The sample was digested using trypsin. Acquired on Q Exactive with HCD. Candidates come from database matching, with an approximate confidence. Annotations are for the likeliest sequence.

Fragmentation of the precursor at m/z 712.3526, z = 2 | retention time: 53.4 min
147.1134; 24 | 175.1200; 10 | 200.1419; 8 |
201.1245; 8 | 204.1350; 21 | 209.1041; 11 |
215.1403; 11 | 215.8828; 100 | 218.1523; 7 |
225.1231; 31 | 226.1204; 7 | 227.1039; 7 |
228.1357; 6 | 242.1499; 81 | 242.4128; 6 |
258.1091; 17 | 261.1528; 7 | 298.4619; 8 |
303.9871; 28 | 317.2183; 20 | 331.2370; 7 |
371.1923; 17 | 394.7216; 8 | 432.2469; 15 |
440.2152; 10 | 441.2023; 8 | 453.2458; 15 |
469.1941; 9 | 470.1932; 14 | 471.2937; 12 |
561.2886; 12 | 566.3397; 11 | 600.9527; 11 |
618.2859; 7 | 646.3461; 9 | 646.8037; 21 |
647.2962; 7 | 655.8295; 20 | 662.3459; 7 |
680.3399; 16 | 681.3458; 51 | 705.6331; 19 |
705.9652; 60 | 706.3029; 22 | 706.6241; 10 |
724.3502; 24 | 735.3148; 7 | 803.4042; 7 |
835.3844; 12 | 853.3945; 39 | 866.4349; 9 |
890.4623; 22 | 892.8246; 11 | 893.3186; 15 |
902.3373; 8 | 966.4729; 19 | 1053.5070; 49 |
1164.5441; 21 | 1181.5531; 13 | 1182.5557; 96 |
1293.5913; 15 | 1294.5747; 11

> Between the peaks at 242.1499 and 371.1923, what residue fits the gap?
The difference is 129.0424, which corresponds to glutamate (E), residue mass 129.0426.

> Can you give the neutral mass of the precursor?
1422.691 Da, where the mass equals 2 times (m/z − 1.00728).

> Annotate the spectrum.
mz,ion
1182.5557,y10
242.1499,b2
1053.5070,y9
853.3945,y7
225.1231,b2-NH3
147.1134,y1
724.3502,y6
204.1350,y2
1164.5441,y10-H2O
646.8037,y11-H2O^2
317.2183,y3
966.4729,y8
371.1923,b3
258.1091,int. QE
1293.5913,y11-NH3
432.2469,y4
835.3844,y7-H2O
561.2886,y5
440.2152,b4-H2O
441.2023,b4-NH3
201.1245,int. SI
647.2962,y11-NH3^2

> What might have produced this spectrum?
1. LQESIEYEDLGK - 99%

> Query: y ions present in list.
y1, y2, y3, y4, y5, y6, y7, y8, y9 and y10.

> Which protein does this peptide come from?
Ral transcription factor IIH subunit 1 (GTF2H1, A0AAF6DLT9), residues 354 to 365.